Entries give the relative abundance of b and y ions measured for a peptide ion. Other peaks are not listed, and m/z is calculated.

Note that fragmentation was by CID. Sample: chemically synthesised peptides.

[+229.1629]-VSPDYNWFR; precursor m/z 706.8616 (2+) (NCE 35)
322.187[10] "y2" / 329.239[190] "b1" / 416.271[140] "b2" / 499.230[10] "y7^2"
508.267[20] "y3" / 542.746[20] "y8^2" / 622.310[20] "y4" / 628.350[1000] "b4"
785.373[930] "y5" / 791.414[40] "b5" / 900.400[20] "y6" / 905.457[160] "b6"
997.453[170] "y7" / 1084.485[310] "y8" / 1091.536[90] "b7" / 1238.604[90] "b8"

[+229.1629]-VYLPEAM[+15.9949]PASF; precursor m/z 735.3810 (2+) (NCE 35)
253.118[20] "y2" / 421.208[400] "y4" / 492.302[30] "b2" / 568.244[50] "y5"
605.386[190] "b3" / 639.281[130] "y6" / 702.439[20] "b4" / 831.481[70] "b5"
865.376[140] "y8" / 902.518[110] "b6" / 978.460[20] "y9" / 1049.554[1000] "b7"
1217.644[20] "b9"

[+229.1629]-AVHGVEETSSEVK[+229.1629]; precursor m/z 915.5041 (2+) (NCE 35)
301.207[170] "b1" / 376.276[210] "y1" / 400.276[260] "b2" / 411.737[10] "b6^2"
475.344[190] "y2" / 476.258[60] "b7^2" / 537.335[240] "b3" / 594.356[170] "b4"
604.387[70] "y3" / 647.340[40] "y10^2" / 678.336[30] "b11^2" / 691.419[100] "y4"
693.424[1000] "b5" / 715.870[170] "y11^2" / 765.404[80] "y12^2" / 778.451[160] "y5"
822.467[230] "b6" / 879.498[310] "y6" / 951.510[170] "b7" / 1008.541[240] "y7"
1052.557[40] "b8" / 1137.584[370] "y8" / 1139.589[30] "b9" / 1226.621[20] "b10"
1236.652[140] "y9" / 1293.674[570] "y10" / 1355.664[150] "b11" / 1430.732[390] "y11"
1454.732[120] "b12" / 1529.801[70] "y12"

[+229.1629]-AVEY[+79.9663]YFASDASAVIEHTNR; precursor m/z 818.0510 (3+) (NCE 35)
264.138[10] "y4^2" / 289.162[50] "y2" / 301.207[50] "b1" / 385.201[50] "y6^2"
390.210[90] "y3" / 400.276[50] "b2" / 434.735[80] "y7^2" / 470.254[50] "y8^2"
513.770[60] "y9^2" / 527.268[410] "y4" / 529.318[80] "b3" / 549.289[140] "y10^2"
606.802[50] "y11^2" / 650.318[190] "y12^2" / 656.311[500] "y5" / 685.837[110] "y13^2"
759.371[70] "y14^2" / 769.395[1000] "y6" / 772.348[310] "b4" / 840.902[120] "y15^2"
868.464[400] "y7" / 935.411[630] "b5" / 939.501[250] "y8" / 962.417[60] "y16^2"
1026.533[310] "y9" / 1031.972[110] "b16^2" / 1076.473[120] "y18^2" / 1082.480[470] "b6"
1097.570[110] "y10" / 1139.517[110] "b18^2" / 1153.517[400] "b7" / 1212.597[80] "y11"
1240.549[40] "b8" / 1299.629[90] "y12" / 1355.576[140] "b9" / 1370.666[30] "y13"
1426.613[30] "b10" / 1683.750[20] "b13" / 1925.877[20] "b15"

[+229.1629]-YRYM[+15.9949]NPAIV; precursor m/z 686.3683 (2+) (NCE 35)
231.170[20] "y2" / 399.260[30] "y4" / 487.242[70] "b5^2" / 513.303[10] "y5"
535.768[80] "b6^2" / 549.335[20] "b2" / 571.287[1000] "b7^2" / 627.829[800] "b8^2"
859.433[20] "b4" / 973.476[60] "b5" / 1141.566[70] "b7"

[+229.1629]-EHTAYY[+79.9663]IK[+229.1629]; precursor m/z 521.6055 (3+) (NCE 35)
248.639[50] "b2^2" / 299.163[120] "b3^2" / 334.682[140] "b4^2" / 359.213[50] "b1"
376.276[360] "y1" / 416.214[190] "b5^2" / 448.230[1000] "y4^2" / 483.749[130] "y5^2"
489.360[600] "y2" / 496.272[140] "b2" / 534.272[50] "y6^2" / 537.728[520] "b6^2"
594.270[80] "b7^2" / 597.319[80] "b3" / 668.357[390] "b4" / 732.389[280] "y3"
831.420[20] "b5" / 895.453[120] "y4"

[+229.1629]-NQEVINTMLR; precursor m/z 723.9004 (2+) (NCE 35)
288.203[50] "y2" / 344.213[380] "b1" / 419.243[90] "y3" / 472.272[310] "b2"
488.268[10] "y8^2" / 520.291[160] "y4" / 601.314[1000] "b3" / 634.334[320] "y5"
700.383[1000] "b4" / 747.418[420] "y6" / 813.467[830] "b5" / 846.487[780] "y7"
927.510[400] "b6" / 975.529[490] "y8" / 1028.557[350] "b7" / 1103.588[470] "y9"
1159.598[390] "b8" / 1272.682[500] "b9"

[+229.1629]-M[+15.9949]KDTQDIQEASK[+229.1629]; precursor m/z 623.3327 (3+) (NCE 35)
376.276[338] "y1" / 377.206[74] "b1" / 396.227[103] "y5^2" / 425.221[29] "b5^2"
452.769[44] "y6^2" / 463.308[574] "y2" / 482.734[88] "b6^2" / 505.301[44] "b2"
510.282[29] "y7^2" / 534.345[382] "y3" / 539.276[206] "b7^2" / 574.311[59] "y8^2"
603.305[1000] "b8^2" / 663.387[279] "y4" / 667.827[574] "b9^2" / 682.349[29] "y10^2"
703.345[691] "b10^2" / 721.375[15] "b4" / 746.861[353] "b11^2" / 791.446[191] "y5"
849.434[44] "b5" / 904.530[15] "y6" / 964.461[29] "b6" / 1077.545[74] "b7"